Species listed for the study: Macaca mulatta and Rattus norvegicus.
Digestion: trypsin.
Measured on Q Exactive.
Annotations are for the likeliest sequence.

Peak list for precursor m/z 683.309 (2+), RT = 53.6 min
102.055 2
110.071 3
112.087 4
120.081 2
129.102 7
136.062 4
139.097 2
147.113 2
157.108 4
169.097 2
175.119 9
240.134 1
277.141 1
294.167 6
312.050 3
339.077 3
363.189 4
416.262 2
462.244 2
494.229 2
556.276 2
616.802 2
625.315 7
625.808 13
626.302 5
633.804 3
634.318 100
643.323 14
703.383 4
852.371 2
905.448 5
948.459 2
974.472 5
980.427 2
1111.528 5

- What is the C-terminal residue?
  R (arginine).

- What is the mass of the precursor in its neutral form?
  The expression (m/z − 1.00728) × 2 evaluates to 1364.603 Da.

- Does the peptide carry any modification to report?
  Yes, the peptide bears phosphorylation on S3.

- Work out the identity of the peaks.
  102.06 imm E, 110.07 imm H, 112.09 imm R-NH3, 157.11 y1-H2O, 175.12 y1, 277.14 b2-NH3, 294.17 b2, 363.19 b3-H3PO4, 416.26 y3, 494.23 b4-H3PO4, 556.28 y9-H3PO4++, 634.32 parent-H3PO4++, 852.37 b7-H3PO4, 905.45 y7, 974.47 y8-H3PO4, 980.43 b8-H3PO4, 1111.53 y9-H3PO4

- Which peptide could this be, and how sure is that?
  RHS[+79.9663]MQTEQIR, probability 0.99

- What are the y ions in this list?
  y1, y3 and y7.

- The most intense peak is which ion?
  m/z 634.318: parent-H3PO4++, the whole peptide after loss of phosphoric acid.

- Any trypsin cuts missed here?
  1; cleavage was missed after R1.